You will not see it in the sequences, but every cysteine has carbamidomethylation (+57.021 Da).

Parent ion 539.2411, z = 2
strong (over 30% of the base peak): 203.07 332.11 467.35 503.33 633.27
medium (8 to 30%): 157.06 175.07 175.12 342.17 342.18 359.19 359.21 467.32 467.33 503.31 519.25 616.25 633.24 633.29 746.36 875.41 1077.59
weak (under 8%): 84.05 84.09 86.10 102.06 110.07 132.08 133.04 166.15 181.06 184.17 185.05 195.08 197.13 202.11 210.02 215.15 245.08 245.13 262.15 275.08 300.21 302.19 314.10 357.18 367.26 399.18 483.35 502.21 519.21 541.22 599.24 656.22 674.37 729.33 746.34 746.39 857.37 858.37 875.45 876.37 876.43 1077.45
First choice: SDEINCPSR
Estimated probability: 0.99
Elemental formula: C41H68N14O18S; Calculated monoisotopic mass: 1076.4557 Da; Precursor error: +11.1 ppm; Share of listed intensity explained: 39%; Cleavages seen: 6 of 8; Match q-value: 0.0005; Residues the ladder does not order: S1-D2, N5-C6
Peaks accounted for: 86.10 [L/I immonium]; 102.06 [E immonium]; 133.04 [C(cam) immonium]; 175.07 [a2]; 175.12 [y1]; 185.05 [b2-H2O]; 203.07 [b2]; 245.13 [y2-NH3]; 262.15 [y2]; 314.10 [b3-H2O]; 332.11 [b3]; 342.18 [y3-NH3]; 359.21 [y3]; 502.21 [y4-NH3]; 541.22 [b5-H2O]; 616.25 [y5-NH3]; 633.27 [y5]; 729.33 [y6-NH3]; 746.36 [y6]; 858.37 [y7-NH3]; 875.41 [y7]

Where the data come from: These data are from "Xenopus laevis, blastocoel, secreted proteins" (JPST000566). Sample: Xenopus laevis. Digestion was done with trypsin.